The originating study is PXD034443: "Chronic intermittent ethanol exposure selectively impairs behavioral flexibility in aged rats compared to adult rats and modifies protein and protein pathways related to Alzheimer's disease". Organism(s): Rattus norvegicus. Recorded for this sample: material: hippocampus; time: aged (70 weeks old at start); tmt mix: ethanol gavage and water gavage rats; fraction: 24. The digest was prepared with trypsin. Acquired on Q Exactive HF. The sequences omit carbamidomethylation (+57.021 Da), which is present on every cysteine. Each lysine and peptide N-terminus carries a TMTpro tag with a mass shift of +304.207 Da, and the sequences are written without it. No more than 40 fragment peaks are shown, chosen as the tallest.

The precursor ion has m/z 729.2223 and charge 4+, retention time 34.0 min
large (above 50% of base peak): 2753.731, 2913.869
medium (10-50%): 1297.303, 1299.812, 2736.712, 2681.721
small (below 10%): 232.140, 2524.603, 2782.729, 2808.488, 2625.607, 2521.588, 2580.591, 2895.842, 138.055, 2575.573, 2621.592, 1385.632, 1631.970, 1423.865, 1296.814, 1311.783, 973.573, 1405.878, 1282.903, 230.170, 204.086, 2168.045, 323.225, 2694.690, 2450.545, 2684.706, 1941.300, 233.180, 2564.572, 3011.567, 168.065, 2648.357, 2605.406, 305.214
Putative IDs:
1. KKLPEKPKPN(deam)GR, likely
Precursor neutral mass: 2912.860 Da
What each peak is:
y2 232.140
intact tag 305.214
y6 973.573
b3 1282.903
y7 1405.878
y9 1631.970
b6 1941.300
precursor 2913.869